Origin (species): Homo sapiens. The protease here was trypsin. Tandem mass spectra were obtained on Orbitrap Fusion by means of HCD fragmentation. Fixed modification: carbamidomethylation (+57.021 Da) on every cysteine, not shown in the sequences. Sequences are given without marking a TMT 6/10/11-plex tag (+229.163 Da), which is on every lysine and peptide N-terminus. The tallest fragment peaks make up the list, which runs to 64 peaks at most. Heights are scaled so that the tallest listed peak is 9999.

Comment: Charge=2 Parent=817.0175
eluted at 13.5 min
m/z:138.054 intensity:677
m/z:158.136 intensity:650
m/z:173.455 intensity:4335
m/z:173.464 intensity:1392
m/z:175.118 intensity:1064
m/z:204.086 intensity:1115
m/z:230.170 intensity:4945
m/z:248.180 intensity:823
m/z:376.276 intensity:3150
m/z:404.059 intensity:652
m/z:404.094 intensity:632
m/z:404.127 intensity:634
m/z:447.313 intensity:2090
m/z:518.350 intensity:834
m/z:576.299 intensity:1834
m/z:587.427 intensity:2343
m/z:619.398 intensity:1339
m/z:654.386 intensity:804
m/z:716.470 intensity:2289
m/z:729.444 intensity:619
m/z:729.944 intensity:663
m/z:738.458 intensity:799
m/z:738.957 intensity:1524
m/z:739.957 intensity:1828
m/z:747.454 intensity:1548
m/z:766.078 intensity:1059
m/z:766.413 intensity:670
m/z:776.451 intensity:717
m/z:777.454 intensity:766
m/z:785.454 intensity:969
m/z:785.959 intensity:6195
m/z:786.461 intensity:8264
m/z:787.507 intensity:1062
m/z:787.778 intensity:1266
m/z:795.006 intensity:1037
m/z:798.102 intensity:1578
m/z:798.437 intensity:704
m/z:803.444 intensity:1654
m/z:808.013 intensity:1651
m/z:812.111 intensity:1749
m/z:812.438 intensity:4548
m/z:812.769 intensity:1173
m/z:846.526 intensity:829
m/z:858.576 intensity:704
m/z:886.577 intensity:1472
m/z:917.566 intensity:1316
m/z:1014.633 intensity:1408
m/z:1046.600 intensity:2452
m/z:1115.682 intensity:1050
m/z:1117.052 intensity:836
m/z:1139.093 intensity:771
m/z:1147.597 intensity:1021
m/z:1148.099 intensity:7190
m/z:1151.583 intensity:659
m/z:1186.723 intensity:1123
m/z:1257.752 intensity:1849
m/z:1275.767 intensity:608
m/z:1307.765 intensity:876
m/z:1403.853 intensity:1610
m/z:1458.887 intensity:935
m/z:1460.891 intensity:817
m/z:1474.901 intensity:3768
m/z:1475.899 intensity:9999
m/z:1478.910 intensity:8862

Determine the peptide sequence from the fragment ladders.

The precursor sits at m/z 817.0175 with charge 2+, so the neutral mass is 1632.020 Da.

Take water plus a proton (19.018) as the start and read the y series from the C-terminus:
y1 376.276: +357.258 = K(+229.16)
y2 447.313: +71.037 = A
y3 518.350: +71.037 = A
y4 619.398: +101.048 = T
y5 747.454: +128.056 = Q
y6 846.526: +99.072 = V
y7 917.566: +71.040 = A
y8 1046.600: +129.034 = E
Interval from the last y ion to the full peptide (MH+): 586.43 = K(+229.16) with the terminal +229.16

For the b series, read from the N-terminus and start from a proton (1.007):
b1 587.427: +586.420 = K(+229.16) with the terminal +229.16
b2 716.470: +129.043 = E
b3 787.507: +71.037 = A
b4 886.577: +99.070 = V
b5 1014.633: +128.056 = Q
b6 1115.682: +101.049 = T
b7 1186.723: +71.041 = A
b8 1257.752: +71.029 = A
MH+ - H2O - last b ion: 357.27 = K(+229.16)

Peptide matched to the spectrum: KEAVQTAAK, computed mass 1632.018 Da.

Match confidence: almost certain
Ion assignments: whole tag (230.170), y1 (376.276), y2 (447.313), y3 (518.350), b1 (587.427), y4 (619.398), b2 (716.470), y5-H2O (729.444), y5 (747.454), b3 (787.507), p-H2O 2+ (808.013), y6 (846.526), a4 (858.576), b4 (886.577), y7 (917.566), b5 (1014.633), y8 (1046.600), b6 (1115.682), b7 (1186.723), b8 (1257.752)